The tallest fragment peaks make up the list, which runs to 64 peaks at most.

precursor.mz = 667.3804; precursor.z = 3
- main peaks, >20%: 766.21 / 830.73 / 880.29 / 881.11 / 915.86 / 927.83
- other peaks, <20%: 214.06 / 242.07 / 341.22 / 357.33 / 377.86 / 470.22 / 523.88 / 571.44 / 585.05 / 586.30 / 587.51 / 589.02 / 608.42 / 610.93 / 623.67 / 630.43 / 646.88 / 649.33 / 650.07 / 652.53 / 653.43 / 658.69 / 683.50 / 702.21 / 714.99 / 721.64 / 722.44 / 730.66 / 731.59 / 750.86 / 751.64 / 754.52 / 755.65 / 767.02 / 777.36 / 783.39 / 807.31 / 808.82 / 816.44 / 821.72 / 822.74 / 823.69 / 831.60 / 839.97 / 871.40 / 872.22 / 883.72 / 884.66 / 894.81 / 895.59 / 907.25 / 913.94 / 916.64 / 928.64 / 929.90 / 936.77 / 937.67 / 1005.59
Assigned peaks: 357.33 (y3 +PLK), 683.50 (y6 +GRI), 523.88 (y9^2 +YEA), 730.66 (y13^2), 830.73 (y15^2 +EA), 880.29 (y16^2 +V), 915.86 (y17^2 +A), 341.22 (b3 +(cam)-LAV), 822.74 (b15^2), 927.83 (b17^2 +PL), 766.21 (y14^2 or b14^2), 871.40 (b16^2 or y16-H2O^2)
Candidate: (cam)-LAVEAGRLSYEAGRIPLK [85%]; or another sequence or form [15%]
Modifications: carbamidomethylation on the N-terminus; Formula: C89H150N26O26; Theoretical neutral mass: 1999.1215 Da; Precursor mass error: -1.0 ppm; Intensity explained: 51%; Bond coverage: 8 of 17; Species: Bacillus subtilis; Precursor neutral mass: 1999.119 Da; Order not shown by the fragments: E4-A5, G6-S9, Y10-A12, G13-I15, P16-L17

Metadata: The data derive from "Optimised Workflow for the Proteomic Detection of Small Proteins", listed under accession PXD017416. Taxon: Bacillus subtilis subsp. subtilis str. 168. Recorded for this sample: strain: 168 trp+; material: cells (intracellular proteins); extract: Lys-C digest; method: LTQ Orbitrap Elite, CID. Fragment ions were generated by CID. Fragments were measured at unit resolution, so match them within 0.5 m/z.